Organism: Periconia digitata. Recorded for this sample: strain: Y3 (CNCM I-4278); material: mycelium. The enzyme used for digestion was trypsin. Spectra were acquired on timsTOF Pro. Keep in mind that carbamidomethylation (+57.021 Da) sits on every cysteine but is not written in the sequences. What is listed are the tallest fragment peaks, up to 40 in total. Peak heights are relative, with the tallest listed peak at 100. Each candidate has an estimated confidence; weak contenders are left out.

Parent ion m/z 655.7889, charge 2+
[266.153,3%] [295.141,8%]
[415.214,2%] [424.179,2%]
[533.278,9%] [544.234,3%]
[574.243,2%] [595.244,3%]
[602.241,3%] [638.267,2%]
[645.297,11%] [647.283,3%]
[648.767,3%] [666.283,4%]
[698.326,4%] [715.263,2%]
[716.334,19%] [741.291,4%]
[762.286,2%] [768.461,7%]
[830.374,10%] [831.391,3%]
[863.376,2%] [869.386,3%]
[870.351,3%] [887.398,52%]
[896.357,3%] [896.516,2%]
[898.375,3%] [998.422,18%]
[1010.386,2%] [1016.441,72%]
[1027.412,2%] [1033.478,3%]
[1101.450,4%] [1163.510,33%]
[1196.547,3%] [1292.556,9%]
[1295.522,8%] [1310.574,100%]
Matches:
  FFEGNATEMHK - 99%
Elemental formula: C58H83N15O18S; Intensity explained: 81%; Protein: hydroxyacylglutathione hydrolase (PDIGIT_LOCUS14263, A0A9W4XRM1); Protein positions: 200-210; Species: Periconia digitata; Neutral mass: 1309.563 Da; Order not fixed by the main ion series: T7-E8, H10-K11
Fragment ions: {"415.21": "y3", "645.30": "y5", "716.33": "y6", "830.37": "y7", "887.40": "y8", "1016.44": "y9", "1163.51": "y10", "295.14": "b2", "424.18": "b3", "595.24": "b5", "666.28": "b6", "1027.41": "b9", "698.33": "y6-H2O", "869.39": "y8-H2O", "998.42": "y9-H2O", "1010.39": "b9-NH3", "647.28": "prec-NH3^2+", "1310.57": "prec"}